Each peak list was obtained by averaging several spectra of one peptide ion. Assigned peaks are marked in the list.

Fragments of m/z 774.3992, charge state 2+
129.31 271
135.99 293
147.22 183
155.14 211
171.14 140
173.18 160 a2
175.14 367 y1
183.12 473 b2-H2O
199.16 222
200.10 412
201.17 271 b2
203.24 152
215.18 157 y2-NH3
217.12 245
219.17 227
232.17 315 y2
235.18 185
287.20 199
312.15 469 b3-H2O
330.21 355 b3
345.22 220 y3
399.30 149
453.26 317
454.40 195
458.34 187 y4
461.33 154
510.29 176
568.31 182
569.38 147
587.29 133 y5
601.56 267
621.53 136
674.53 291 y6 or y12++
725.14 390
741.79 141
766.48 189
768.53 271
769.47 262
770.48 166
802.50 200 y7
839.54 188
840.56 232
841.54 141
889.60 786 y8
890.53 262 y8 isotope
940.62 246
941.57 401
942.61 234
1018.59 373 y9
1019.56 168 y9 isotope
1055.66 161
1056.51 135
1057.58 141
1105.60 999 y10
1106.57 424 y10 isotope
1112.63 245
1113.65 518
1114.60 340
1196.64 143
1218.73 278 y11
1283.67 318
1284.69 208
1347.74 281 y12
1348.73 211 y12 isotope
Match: ISELSESQSELLGR, 99%
Formula: C64H110N18O26; Theoretical neutral mass: 1546.7839 Da; Share of listed intensity explained: 44%; Order not fixed by the main ion series: I1-S2, Q8-S9

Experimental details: Source species: Zea mays. Which fragmentation method? HCD. Fragment m/z values are accurate only to about 0.5.